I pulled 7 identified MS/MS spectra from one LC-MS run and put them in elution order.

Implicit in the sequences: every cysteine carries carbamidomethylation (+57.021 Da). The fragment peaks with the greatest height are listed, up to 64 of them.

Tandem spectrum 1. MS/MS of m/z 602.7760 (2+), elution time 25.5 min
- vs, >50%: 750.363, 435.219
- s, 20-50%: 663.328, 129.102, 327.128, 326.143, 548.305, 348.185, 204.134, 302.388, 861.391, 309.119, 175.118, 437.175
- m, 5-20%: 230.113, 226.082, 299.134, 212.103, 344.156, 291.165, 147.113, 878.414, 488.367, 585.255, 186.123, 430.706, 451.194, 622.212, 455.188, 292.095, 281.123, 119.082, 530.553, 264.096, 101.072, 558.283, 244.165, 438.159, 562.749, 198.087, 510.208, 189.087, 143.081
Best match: (pyro)-QNTQSDISGSGK
Confidence in the match: 99%
Monoisotopic mass: 1203.5368 Da | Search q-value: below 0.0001
Assigned peaks: y8 750.363 | y5 435.219 | y7 663.328 | y1-H2O 129.102 | b3 327.128 | int. NTQ-H2O 326.143 | y6 548.305 | y4 348.185 | y2 204.134 | y9-NH3 861.391 | b3-H2O 309.119 | b4-H2O 437.175 | int. TQ 230.113 | b2 226.082 | a3 299.134 | int. TQ-H2O 212.103 | int. NTQ 344.156 | y3 291.165 | y1 147.113 | y9 878.414 | y2-H2O 186.123 | y9-H2O²⁺ 430.706 | b4 455.188 | imm. Q 101.072 | b4-NH3 438.159 | a2 198.087

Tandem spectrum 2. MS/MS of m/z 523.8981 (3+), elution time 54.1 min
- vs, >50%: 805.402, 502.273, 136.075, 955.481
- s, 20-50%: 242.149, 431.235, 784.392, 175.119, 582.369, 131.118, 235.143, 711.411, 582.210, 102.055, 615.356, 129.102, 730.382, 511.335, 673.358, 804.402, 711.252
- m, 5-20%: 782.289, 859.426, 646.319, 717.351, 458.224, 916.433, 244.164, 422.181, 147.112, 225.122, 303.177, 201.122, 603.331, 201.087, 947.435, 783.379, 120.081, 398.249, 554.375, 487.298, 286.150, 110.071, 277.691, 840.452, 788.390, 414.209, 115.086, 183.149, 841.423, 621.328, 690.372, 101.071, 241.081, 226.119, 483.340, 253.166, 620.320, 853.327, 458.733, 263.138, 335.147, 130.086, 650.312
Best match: KDPFSAAAAECSCR
Confidence in the match: 99%
Monoisotopic mass: 1568.6712 Da | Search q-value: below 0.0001
Assigned peaks: y1 175.119 | y4 582.210 | imm. E 102.055 | y5 711.252 | y6 782.289 | b9 859.426 | b6 646.319 | b7 717.351 | y3 422.181 | imm. F 120.081 | b8 788.390 | b9-H2O 841.423 | b2-H2O 226.119 | y7 853.327 | y2 335.147

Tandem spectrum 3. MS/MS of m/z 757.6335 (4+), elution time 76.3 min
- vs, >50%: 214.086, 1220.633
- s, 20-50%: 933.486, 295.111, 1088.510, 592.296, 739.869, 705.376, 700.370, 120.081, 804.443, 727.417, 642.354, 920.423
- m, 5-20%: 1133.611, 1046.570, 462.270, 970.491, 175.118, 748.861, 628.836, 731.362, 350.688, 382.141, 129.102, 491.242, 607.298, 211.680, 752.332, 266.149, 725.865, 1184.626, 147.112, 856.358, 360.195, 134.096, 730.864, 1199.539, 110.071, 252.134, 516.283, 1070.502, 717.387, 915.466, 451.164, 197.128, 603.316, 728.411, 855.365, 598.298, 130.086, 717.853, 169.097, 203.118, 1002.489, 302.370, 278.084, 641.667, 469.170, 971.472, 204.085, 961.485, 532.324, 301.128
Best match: HYPAPEGPAPAPPGPLPPAPNSGTGPSGVAGGR
Confidence in the match: 90%
Monoisotopic mass: 3026.4999 Da | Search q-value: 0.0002
Assigned peaks: b11 1088.510 | y17²⁺ 739.869 | y8 700.370 | b9 920.423 | int. PPGPL 462.270 | y22²⁺ 970.491 | y1 175.118 | y17-NH3²⁺ 731.362 | y8²⁺ 350.688 | y14²⁺ 607.298 | b7 752.332 | int. PAP 266.149 | y4 360.195 | y17-H2O²⁺ 730.864 | imm. H 110.071 | int. PPG 252.134 | y6 516.283 | b11-H2O 1070.502 | y11 915.466 | y7 603.316 | y14-H2O²⁺ 598.298 | y12 1002.489 | y22-H2O²⁺ 961.485 | b2 301.128
Likely interfering peptide: FM(ox)SSIEVITSQEK (2+), giving y1 147.112 | b2 295.111 | b3 382.141 | b4 469.170 | y4 491.242 | y5 592.296 | y6 705.376 | y7 804.443 | y8 933.486 | y9 1046.570 | y10 1133.611 | y11 1220.633

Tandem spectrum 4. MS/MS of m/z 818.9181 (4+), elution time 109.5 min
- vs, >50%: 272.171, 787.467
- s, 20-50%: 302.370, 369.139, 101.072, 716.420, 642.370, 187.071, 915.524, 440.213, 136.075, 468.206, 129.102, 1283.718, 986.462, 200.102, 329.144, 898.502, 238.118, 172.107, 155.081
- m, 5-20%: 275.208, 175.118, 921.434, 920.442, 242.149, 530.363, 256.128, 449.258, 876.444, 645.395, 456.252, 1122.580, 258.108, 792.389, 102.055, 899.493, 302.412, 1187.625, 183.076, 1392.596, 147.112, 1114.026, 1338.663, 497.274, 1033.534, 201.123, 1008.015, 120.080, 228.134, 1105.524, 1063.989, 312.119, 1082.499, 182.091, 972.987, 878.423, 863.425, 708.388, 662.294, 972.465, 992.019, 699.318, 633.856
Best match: QAEGVLSSQEYVLSHTEMPGTLQAADAAIKK
Confidence in the match: 90%
Monoisotopic mass: 3271.6395 Da | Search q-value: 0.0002
Assigned peaks: y8 787.467 | b4-NH3 369.139 | a1 101.072 | y7 716.420 | y13²⁺ 642.370 | int. EG 187.071 | y9 915.524 | imm. Y 136.075 | b5-NH3 468.206 | y1-H2O 129.102 | y13 1283.718 | b18-H2O²⁺ 986.462 | b2 200.102 | b3 329.144 | y9-NH3 898.502 | int. PGT-H2O 238.118 | a2 172.107 | int. PG 155.081 | y2 275.208 | b17-NH3²⁺ 921.434 | int. LQ 242.149 | y5 530.363 | int. PGT 256.128 | y9-H2O²⁺ 449.258 | y6 645.395 | y21²⁺ 1122.580 | int. QE 258.108 | imm. E 102.055 | y9-NH3 M+1 899.493 | b2-NH3 183.076 | y1 147.112 | b21-H2O²⁺ 1114.026 | int. PGTLQ 497.274 | int. LS 201.123 | b20-NH3²⁺ 1063.989 | b3-NH3 312.119 | b2-H2O 182.091 | y24³⁺ 863.425 | y13-NH3²⁺ 633.856

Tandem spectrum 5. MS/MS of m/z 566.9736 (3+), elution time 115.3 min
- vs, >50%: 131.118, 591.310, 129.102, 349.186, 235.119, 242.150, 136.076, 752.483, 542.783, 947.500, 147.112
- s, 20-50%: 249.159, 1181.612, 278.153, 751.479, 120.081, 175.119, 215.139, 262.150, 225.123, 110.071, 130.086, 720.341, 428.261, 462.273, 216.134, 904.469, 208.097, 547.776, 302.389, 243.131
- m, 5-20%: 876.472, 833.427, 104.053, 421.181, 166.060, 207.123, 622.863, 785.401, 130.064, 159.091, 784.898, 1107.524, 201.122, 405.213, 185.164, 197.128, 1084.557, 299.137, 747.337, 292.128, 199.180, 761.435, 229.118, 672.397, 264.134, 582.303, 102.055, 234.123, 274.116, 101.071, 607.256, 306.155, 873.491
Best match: LQYLPHADWIIAMK
Confidence in the match: 99%
Monoisotopic mass: 1697.8963 Da | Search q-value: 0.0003
Assigned peaks: y10²⁺ 591.310 | y1-H2O 129.102 | y3 349.186 | int. PH 235.119 | b2 242.150 | imm. Y 136.076 | y9²⁺ 542.783 | y8 947.500 | y1 147.112 | y10 1181.612 | y2 278.153 | b2-NH3 225.123 | imm. H 110.071 | y1-NH3 130.086 | int. PHADWI 720.341 | y4 462.273 | imm. M 104.053 | int. PHAD 421.181 | int. PH-CO 207.123 | y13-NH3²⁺ M+1 785.401 | imm. W 159.091 | y13-NH3²⁺ 784.898 | b9-NH3 1107.524 | b3 405.213 | y9 1084.557 | int. QY 292.128 | y6 761.435 | int. QY-CO 264.134 | y10-H2O²⁺ 582.303 | imm. Q 101.071 | int. PHADW 607.256 | int. PHA 306.155

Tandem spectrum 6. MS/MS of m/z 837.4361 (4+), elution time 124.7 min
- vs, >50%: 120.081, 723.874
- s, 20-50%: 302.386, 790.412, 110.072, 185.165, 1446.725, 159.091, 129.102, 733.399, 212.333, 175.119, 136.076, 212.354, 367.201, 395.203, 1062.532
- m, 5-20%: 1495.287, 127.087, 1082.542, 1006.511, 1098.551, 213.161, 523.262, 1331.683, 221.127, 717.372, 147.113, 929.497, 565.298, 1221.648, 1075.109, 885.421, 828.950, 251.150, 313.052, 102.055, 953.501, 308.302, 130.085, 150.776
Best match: LVINHTQMNTALIQWHPPVDTFGPLQGYR
Confidence in the match: 90%
Monoisotopic mass: 3345.7081 Da | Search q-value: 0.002
Assigned peaks: imm. F 120.081 | y13²⁺ 723.874 | y7 790.412 | imm. H 110.072 | a2 185.165 | y13 1446.725 | imm. W 159.091 | y6 733.399 | y1 175.119 | imm. Y 136.076 | y6²⁺ 367.201 | y3 395.203 | y18²⁺ 1062.532 | b2 213.161 | y4 523.262 | y12-H2O 1331.683 | y15²⁺ 885.421

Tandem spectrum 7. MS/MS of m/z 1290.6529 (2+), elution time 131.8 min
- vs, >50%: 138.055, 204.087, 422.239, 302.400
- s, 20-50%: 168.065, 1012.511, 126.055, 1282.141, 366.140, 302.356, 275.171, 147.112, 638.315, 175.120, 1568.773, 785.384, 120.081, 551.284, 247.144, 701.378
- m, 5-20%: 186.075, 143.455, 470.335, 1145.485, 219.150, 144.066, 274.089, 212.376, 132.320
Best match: VFLNNLCPRPEIDNIFSEFGAK
Confidence in the match: 90%
Monoisotopic mass: 2579.2842 Da | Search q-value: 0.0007
Assigned peaks: y4 422.239 | y9 1012.511 | parent-NH3²⁺ 1282.141 | y3 275.171 | y1 147.112 | y6 638.315 | b13 1568.773 | y7 785.384 | imm. F 120.081 | y5 551.284 | b2 247.144 | a2 219.150

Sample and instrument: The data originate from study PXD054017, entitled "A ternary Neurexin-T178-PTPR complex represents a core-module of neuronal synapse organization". The study covers Mus musculus and Rattus norvegicus. Sample conditions: material: brain membrane fraction; treatment: none (input membranes); method: Q Exactive HF-X, HCD top25. Digestion: trypsin. Fragmentation: HCD.